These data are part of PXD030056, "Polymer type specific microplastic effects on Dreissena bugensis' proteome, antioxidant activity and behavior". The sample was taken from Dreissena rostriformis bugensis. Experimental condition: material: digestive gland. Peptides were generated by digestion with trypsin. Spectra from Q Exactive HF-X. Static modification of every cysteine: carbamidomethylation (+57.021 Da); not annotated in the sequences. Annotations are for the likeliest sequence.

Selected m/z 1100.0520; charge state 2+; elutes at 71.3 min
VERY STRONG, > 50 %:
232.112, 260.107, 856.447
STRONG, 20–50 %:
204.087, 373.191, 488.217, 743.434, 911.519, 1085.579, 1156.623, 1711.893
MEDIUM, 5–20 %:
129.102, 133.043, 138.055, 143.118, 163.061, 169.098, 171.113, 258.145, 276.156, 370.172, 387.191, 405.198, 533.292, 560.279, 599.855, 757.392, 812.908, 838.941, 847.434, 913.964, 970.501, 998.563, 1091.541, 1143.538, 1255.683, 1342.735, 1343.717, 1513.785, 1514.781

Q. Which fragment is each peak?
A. 276.16 (y2 +EK); 405.20 (y3 +E); 533.29 (y4 +K); 743.43 (y6 +PI); 911.52 (y8 +PA); 998.56 (y9 +S); 1085.58 (y10 +S); 1156.62 (y11 +A); 1255.68 (y12 +V); 1342.74 (y13 +S); 1513.79 (y15 +GN); 757.39 (y15^2); 1711.89 (y17 +PT); 856.45 (y17^2); 913.96 (y18^2 +D); 970.50 (y19^2 +L); 260.11 (b2 +CV); 373.19 (b3 +L); 488.22 (b4 +D); 129.10 (y1-H2O); 258.15 (y2-H2O); 387.19 (y3-H2O); 847.43 (y17-H2O^2); 133.04 (a1); 232.11 (a2); 1091.54 (precursor-NH3^2); 143.12 (VA-CO internal); 169.10 (PA internal); 171.11 (VA internal); 370.17 (PTGN internal); 1514.78 (y15 13C)

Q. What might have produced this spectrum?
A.
- CVLDPTGNSVASSPAPIKEEK 99%

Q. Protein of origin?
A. MSP domain-containing protein (DPMN_178182, A0A9D4IJM6, Dreissena polymorpha), residues 122 to 142 (other genes whose proteins hold it: 1).

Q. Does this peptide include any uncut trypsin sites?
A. Count: 1. Location: after K18.